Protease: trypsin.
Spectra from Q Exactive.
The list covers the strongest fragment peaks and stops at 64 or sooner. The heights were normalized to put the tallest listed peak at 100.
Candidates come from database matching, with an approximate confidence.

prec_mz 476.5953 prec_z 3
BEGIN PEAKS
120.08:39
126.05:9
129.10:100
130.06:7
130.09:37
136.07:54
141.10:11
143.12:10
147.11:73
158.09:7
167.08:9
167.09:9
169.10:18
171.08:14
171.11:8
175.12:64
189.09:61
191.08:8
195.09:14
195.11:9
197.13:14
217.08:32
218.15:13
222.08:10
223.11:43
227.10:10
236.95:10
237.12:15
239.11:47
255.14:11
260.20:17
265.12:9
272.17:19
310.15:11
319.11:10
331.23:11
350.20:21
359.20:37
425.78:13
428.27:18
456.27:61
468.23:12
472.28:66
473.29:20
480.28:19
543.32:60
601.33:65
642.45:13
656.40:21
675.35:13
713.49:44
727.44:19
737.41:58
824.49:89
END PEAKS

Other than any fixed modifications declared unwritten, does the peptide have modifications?
No modification to report.

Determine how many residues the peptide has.
11 residues long.

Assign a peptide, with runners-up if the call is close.
* RWLKDQELSPR: very high

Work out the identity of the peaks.
158.09 (y1-NH3), 175.12 (y1), 255.14 (y2-NH3), 272.17 (y2), 350.20 (b5^2), 359.20 (y3), 428.27 (a3), 456.27 (b3), 472.28 (y4), 601.33 (y5)

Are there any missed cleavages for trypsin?
2 left uncut: after R1 and K4.